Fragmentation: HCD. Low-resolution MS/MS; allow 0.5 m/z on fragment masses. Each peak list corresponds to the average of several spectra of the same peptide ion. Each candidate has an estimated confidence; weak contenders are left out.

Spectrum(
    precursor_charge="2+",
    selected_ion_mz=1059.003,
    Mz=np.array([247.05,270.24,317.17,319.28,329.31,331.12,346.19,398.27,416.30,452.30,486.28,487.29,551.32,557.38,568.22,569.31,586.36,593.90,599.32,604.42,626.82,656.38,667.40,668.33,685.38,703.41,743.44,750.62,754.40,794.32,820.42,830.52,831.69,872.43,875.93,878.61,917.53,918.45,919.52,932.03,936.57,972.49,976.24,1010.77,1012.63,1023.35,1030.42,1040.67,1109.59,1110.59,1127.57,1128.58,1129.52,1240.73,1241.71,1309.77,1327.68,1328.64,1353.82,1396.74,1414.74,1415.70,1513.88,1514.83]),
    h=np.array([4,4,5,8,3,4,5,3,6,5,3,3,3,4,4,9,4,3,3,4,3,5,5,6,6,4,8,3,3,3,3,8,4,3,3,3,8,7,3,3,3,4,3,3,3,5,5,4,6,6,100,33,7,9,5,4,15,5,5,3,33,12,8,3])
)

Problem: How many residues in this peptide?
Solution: Residues: 21.

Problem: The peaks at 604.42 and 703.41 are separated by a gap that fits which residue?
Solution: The two peaks differ by 98.99; this matches valine (V), residue mass 99.07.

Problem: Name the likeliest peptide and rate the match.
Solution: STVSNDVSSLPLSSSSSYSGR
Probability correct: 0.99

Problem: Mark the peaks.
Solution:
ion	m/z
y3	319.28
y5	569.31
y6	656.38
y7	743.44
y8	830.52
y9	917.53
y11	1127.57
y12	1240.73
y13	1327.68
y14	1414.74
y15	1513.88
b6	604.42
b7	703.41
y5-H2O	551.32
y10-H2O	1012.63
y11-H2O	1109.59
y11-NH3	1110.59
y13-H2O	1309.77
y14-H2O	1396.74
b3-H2O	270.24
b6-H2O	586.36
b7-H2O	685.38
b10-H2O	972.49
y8 M+1	831.69
y11 M+1	1128.58
y12 M+1	1241.71
y13 M+1	1328.64
y14 M+1	1415.70
y15 M+1	1514.83